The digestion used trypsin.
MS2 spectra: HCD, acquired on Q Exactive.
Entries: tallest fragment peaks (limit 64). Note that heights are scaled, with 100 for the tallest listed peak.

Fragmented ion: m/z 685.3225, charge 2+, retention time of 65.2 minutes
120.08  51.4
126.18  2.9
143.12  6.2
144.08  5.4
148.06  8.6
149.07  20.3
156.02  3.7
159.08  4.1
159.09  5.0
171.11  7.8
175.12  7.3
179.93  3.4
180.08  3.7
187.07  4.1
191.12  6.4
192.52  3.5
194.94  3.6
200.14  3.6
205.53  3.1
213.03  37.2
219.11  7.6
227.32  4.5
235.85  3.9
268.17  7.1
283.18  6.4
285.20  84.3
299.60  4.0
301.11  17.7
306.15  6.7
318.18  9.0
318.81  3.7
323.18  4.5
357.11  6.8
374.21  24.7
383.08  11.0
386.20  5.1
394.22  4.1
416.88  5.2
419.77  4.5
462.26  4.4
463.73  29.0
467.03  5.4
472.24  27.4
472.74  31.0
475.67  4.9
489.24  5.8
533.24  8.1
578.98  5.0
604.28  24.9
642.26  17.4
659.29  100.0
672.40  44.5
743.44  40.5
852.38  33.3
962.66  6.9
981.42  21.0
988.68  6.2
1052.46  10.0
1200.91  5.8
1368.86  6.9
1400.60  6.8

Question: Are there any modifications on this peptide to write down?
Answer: Nope.

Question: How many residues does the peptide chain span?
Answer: A total of 13 residues.

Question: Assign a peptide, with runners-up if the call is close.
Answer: GLFAETFDDAGAR, probability 99%

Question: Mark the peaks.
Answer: imm. F 120.08, a2 143.12, b2 171.11, y1 175.12, b3 318.18, y4 374.21, y5 489.24, y8 852.38, y9 981.42, y10 1052.46